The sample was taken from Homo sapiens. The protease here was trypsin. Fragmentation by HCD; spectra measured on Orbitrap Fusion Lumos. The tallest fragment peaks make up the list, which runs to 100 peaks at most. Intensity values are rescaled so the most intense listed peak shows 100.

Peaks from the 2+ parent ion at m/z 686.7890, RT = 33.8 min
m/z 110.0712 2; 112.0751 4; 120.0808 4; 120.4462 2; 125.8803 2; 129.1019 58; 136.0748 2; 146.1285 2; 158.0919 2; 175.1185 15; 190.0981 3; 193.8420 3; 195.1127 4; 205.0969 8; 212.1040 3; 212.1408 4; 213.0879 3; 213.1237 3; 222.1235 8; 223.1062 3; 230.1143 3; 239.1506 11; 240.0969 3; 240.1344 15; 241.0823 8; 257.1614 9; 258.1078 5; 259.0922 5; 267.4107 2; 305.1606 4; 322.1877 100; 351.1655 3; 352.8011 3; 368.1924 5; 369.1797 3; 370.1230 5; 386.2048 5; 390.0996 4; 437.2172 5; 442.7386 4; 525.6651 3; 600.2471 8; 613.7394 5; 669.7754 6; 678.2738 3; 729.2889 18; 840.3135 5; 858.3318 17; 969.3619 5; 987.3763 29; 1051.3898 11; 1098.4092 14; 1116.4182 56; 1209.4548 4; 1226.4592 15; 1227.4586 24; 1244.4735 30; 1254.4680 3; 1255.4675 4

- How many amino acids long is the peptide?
  10 amino acid residues.

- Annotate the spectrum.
  175.1185 is y1 +R, 322.1877 is y2 +F, 437.2172 is y3 +D, 600.2471 is y4 +M(diox), 729.2889 is y5 +E, 858.3318 is y6 +E, 987.3763 is y7 +E, 1116.4182 is y8 +E, 1244.4735 is y9 +Q, 257.1614 is b2 +KQ, 386.2048 is b3 +E, 1051.3898 is b8, 158.0919 is y1-NH3, 305.1606 is y2-NH3, 840.3135 is y6-H2O, 969.3619 is y7-H2O, 1098.4092 is y8-H2O, 1226.4592 is y9-H2O, 1227.4586 is y9-NH3, 613.7394 is y9-H2O^2+, 239.1506 is b2-H2O, 240.1344 is b2-NH3, 368.1924 is b3-H2O, 369.1797 is b3-NH3, 678.2738 is precursor-NH3^2+, 230.1143 is int(QE-CO), 240.0969 is int(QE-H2O), 241.0823 is int(EE-H2O), 258.1078 is int(QE), 259.0922 is int(EE), 120.0808 is immonium F

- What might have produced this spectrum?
  KQEEEEM(diox)DFR
Reliability: fairly high, 90%

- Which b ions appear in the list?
  b2, b3 and b8.

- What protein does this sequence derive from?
  RAC-alpha serine/threonine-protein kinase (AKT1, P31749), residues 112 to 121.